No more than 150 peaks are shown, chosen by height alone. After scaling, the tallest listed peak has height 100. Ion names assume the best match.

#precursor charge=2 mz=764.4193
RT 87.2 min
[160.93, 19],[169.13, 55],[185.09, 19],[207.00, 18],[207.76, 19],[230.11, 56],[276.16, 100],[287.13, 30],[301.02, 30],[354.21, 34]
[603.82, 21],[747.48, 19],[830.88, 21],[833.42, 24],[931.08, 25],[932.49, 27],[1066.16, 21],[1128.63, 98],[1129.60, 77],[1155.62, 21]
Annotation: 276.16 is y(2), 1128.63 is y(10), 230.11 is b(2), 287.13 is b(3), 932.49 is y(8), 833.42 is y(7)
Best match: QTGLPVVSEILDTR (confidence 0.90)
Modifications: none; Elemental formula: C66H114N18O23; Precursor mass error: -4.2 ppm; Protein match: Phospho-2-dehydro-3-deoxyheptonate aldolase (aroF, A0A0K2G860); Stretches of unproven order: Q1-T2, P5-V6, S8-D12, T13-R14

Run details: Source species: Nitrospira moscoviensis. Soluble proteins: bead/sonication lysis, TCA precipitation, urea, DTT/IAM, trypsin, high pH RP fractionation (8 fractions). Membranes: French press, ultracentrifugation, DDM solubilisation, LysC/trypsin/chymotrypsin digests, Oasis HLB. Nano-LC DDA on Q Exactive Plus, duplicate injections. Conditions of this sample: run type: fraction series; strain: M-1; genome: NZ_CP011801.1; material: cells; medium: NOB mineral salts medium with nitrite; setting: membrane bioreactor, steady state; extract: soluble protein fraction, high pH reversed-phase fractionated; fraction: high pH fraction 5. enzyme=trypsin.